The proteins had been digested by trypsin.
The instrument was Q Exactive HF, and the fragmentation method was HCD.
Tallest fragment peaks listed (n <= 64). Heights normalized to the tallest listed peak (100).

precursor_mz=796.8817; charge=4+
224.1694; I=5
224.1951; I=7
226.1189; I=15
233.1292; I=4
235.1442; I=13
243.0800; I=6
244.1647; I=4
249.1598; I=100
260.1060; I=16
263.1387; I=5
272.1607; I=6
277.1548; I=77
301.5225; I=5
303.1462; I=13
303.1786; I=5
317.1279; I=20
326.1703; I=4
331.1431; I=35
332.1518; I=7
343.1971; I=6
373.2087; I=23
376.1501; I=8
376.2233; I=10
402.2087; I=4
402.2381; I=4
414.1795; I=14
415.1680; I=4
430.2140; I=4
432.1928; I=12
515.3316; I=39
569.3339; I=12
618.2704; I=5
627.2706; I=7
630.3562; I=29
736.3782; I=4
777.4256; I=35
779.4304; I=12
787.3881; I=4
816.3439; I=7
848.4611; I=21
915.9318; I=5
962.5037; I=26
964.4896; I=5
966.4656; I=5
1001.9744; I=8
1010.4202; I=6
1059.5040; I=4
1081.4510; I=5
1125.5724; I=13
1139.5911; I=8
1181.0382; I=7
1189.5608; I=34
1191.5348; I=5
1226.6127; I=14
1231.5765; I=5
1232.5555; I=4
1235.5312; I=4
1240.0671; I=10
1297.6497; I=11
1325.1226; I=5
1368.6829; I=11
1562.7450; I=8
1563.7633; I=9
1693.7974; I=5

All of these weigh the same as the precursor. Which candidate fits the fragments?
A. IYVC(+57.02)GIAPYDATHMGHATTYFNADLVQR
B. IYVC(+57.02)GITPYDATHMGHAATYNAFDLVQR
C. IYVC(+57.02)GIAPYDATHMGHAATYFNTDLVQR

B
b and y ions that find a matching peak: 11 for A, 22 for B and 8 for C.

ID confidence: very high, 99%
Peak identities: 303.18 (y2), 402.24 (y3), 515.33 (y4), 630.36 (y5), 777.43 (y6), 848.46 (y7), 962.50 (y8), 1125.57 (y9), 1226.61 (y10), 1297.65 (y11), 1368.68 (y12), 1562.75 (y14), 1693.80 (y15), 915.93 (y16^2), 966.47 (y17^2), 1001.97 (y18^2), 1059.50 (y19^2), 1189.56 (y21^2), 1240.07 (y22^2), 1325.12 (y24^2), 277.15 (b2), 376.22 (b3), 1181.04 (y21-17^2), 1231.58 (y22-17^2), 249.16 (a2), 235.14 (int(YV-28)), 260.11 (int(VC(+57.02))), 263.14 (int(YV)), 272.16 (int(GIT)), 317.13 (int(VC(+57.02)G)), 331.14 (int(C(+57.02)GI)), 376.15 (int(PYD)), 430.21 (int(VC(+57.02)GI)), 432.19 (int(C(+57.02)GIT))